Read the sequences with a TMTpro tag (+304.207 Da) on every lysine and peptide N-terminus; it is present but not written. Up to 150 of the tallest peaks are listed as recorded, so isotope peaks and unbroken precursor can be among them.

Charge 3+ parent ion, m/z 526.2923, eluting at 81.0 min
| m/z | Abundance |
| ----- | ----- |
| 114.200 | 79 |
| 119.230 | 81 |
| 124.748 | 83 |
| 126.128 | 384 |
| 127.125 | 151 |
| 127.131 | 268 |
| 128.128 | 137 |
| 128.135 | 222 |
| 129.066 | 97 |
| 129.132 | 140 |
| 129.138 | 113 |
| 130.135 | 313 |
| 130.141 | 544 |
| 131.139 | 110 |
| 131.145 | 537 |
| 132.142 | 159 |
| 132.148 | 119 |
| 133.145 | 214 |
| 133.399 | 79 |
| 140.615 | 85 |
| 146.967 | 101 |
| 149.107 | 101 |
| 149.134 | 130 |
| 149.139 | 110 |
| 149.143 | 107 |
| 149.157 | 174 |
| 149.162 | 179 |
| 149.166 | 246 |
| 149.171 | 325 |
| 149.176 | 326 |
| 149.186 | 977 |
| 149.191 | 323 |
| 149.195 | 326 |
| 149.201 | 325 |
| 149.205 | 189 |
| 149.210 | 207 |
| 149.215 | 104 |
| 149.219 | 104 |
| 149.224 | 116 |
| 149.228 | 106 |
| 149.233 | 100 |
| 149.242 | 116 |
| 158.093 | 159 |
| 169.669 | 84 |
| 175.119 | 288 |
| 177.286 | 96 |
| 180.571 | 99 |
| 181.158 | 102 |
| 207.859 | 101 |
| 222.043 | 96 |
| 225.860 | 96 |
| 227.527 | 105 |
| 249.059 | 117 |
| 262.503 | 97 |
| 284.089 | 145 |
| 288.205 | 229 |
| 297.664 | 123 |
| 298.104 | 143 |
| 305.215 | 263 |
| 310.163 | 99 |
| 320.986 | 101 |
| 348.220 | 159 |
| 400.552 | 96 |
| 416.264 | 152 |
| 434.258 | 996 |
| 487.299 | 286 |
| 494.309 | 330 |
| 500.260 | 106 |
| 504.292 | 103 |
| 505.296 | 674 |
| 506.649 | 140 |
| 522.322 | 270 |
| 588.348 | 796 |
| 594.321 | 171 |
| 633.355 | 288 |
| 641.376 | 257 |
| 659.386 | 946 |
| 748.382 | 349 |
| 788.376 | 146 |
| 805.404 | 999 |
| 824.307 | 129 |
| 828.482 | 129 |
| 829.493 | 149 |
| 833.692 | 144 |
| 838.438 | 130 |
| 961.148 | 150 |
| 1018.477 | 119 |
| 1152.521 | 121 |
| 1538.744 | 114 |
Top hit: EAQDGLATAQLR
Match probability: 0.99
Other possibilities: none close
Molecular formula: C60[13C]7H114N18[15N]2O23
Matched intensity: 53%
Backbone bonds with an ion: 11 of 11
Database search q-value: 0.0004
Protein match: Liprin-alpha-3 (Ppfia3, P60469)
Position in protein: 48-59
Residues the ladder does not order: none
What each peak is:
| m/z | ion |
|---|---|
| 175.119 | y1 |
| 288.205 | y2 |
| 416.264 | y3 |
| 487.299 | y4 |
| 588.348 | y5 |
| 659.386 | y6 |
| 829.493 | y8 |
| 434.258 | b1 |
| 505.296 | b2 |
| 633.355 | b3 |
| 748.382 | b4 |
| 805.404 | b5 |
| 158.093 | y1-NH3 |
| 641.376 | y6-H2O |
| 788.376 | b5-NH3 |
| 305.215 | cleaved tag |
| 126.128 | tag reporter |
| 127.125 | tag reporter |
| 127.131 | tag reporter |
| 128.128 | tag reporter |
| 128.135 | tag reporter |
| 129.132 | tag reporter |
| 129.138 | tag reporter |
| 130.135 | tag reporter |
| 130.141 | tag reporter |
| 131.139 | tag reporter |
| 131.145 | tag reporter |
| 132.142 | tag reporter |
| 132.148 | tag reporter |
| 133.145 | tag reporter |

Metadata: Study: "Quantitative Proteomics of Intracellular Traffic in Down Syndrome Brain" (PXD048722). Species sampled: Mus musculus. Conditions of this sample: strain: Ts65Dn x B6C3F1 offspring; material: cerebral cortex synaptic fraction; extract: Triton-insoluble synaptic fraction. Digestion enzyme: trypsin. Recorded on Orbitrap Fusion.